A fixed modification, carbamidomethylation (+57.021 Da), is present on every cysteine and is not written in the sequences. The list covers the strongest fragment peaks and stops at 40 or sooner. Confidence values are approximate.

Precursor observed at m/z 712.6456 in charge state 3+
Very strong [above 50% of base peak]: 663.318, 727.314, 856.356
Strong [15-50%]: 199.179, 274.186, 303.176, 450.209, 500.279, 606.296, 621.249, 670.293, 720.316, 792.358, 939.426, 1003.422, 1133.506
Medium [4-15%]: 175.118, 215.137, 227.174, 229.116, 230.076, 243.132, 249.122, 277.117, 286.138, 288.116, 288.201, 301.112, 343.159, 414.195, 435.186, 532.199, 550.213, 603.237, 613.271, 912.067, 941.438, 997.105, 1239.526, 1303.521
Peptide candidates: {"ADFTDAVIDNAFEGGYM[Oxidation]AGR": "99%"}
Modifications: oxidation on M17
Formula: C92H134N24O33S
Theoretical neutral mass: 2134.9266 Da
Intensity explained: 81%
Bond coverage: 13 of 19
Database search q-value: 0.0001
Marked peaks: y1 at 175.118 | internal ID at 229.116 | internal DN at 230.076 | internal FT at 249.122 | internal FE at 277.117 | internal DAV at 286.138 | internal TDA at 288.116 | internal DNA at 301.112 | y3 at 303.176 | internal IDN at 343.159 | internal IDNA at 414.195 | b4 at 435.186 | y4 at 450.209 | b5-H2O at 532.199 | b5 at 550.213 | b6-H2O at 603.237 | y6-CH4SO at 606.296 | y5 at 613.271 | b6 at 621.249 | y7-CH4SO at 663.318 | y6 at 670.293 | b7 at 720.316 | y7 at 727.314 | y8-CH4SO at 792.358 | y8 at 856.356 | y9-CH4SO at 939.426 | y9 at 1003.422 | b11 at 1133.506 | y12-CH4SO at 1239.526 | y12 at 1303.521

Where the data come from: Cleaved with trypsin. Fragment spectra were generated by HCD and measured on Orbitrap Fusion Lumos.